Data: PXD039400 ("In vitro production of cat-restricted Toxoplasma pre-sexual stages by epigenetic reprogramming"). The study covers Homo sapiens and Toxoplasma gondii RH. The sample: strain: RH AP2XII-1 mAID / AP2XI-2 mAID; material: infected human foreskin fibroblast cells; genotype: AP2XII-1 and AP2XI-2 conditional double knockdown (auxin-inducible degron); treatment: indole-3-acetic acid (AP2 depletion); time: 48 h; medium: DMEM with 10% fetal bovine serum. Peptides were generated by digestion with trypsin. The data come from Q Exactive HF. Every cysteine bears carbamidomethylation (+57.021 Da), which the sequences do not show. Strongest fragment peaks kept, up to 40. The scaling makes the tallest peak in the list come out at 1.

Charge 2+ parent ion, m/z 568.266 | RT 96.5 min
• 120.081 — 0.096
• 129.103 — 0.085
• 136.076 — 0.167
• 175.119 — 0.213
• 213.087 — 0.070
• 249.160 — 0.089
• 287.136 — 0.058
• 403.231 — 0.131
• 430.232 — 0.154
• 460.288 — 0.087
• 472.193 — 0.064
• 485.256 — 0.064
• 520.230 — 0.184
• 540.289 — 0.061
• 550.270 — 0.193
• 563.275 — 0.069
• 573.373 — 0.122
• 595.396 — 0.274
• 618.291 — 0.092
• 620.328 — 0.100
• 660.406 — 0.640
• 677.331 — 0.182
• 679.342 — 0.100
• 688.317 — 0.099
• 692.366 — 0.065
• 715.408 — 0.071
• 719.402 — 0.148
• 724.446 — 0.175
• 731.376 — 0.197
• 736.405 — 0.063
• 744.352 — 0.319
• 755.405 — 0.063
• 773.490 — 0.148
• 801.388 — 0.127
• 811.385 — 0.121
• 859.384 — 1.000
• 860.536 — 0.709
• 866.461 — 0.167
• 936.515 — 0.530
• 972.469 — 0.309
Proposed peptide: YLDCVFYR, high, 99%
Elemental formula: C53H74N12O14S
Calculated mass: 1134.5168 Da
Bond coverage: 5 of 7
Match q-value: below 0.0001
Protein: Uncharacterized protein (BN1205_058210, B9QIJ2)
Order not shown by the fragments: C4-V5, F6-Y7
Ions assigned: 175.119 [y1]; 485.256 [y3]; 744.352 [y5]; 859.384 [y6]; 972.469 [y7]; 249.160 [a2]; 120.081 [immonium F]; 136.076 [immonium Y]
Probably co-isolated: EM[+15.9949]SLSLTALR, charge 2, m/z 568.81; its peaks: 460.288 [y4]; 573.373 [y5]; 660.406 [y6]; 773.490 [y7]